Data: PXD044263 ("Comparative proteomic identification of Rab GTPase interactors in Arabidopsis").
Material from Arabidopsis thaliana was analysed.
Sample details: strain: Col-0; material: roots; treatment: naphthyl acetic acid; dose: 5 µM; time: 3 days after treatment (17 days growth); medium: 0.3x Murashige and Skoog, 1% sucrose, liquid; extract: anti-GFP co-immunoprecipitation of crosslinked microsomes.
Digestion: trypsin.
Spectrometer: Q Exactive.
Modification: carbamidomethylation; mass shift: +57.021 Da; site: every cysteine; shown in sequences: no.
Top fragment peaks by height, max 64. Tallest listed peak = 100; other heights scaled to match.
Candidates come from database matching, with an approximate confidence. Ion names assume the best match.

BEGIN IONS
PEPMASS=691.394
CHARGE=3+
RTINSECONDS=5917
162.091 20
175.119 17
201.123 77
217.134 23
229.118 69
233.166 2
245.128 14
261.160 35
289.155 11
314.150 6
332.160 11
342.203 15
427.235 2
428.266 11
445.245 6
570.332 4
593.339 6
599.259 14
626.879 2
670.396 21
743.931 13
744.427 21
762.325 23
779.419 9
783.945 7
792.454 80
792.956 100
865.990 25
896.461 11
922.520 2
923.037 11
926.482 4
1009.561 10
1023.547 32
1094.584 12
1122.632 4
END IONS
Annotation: 175.119 -> y(1) +R, 428.266 -> y(4) +PVG, 570.332 -> y(10)²⁺, 626.879 -> y(11)²⁺ +L, 670.396 -> y(12)²⁺ +S, 743.931 -> y(13)²⁺ +F, 792.454 -> y(14)²⁺ +P, 865.990 -> y(15)²⁺ +F, 229.118 -> b(2) +DL, 342.203 -> b(3) +L, 1009.561 -> y(9)-NH3, 1122.632 -> y(10)-NH3, 783.945 -> y(14)-NH3²⁺, 201.123 -> a(2), 217.134 -> int FP-CO, 233.166 -> int LF-CO, 245.128 -> int FP, 261.160 -> int LF, 314.150 -> int PFS-H2O, 332.160 -> int PFS, 445.245 -> int PFSL, 744.427 -> y(13)²⁺ iso1, 792.956 -> y(14)²⁺ iso1
Interpretation: DLLFPFSLLLNNTRPVGR (almost certain, 99%)
Chemical formula: C96H154N26O25
Share of listed intensity explained: 79%
Cleavages seen: 9 of 17
Measured neutral mass: 2071.160 Da
Order not shown by the fragments: D1-L2, L9-R14, P15-G17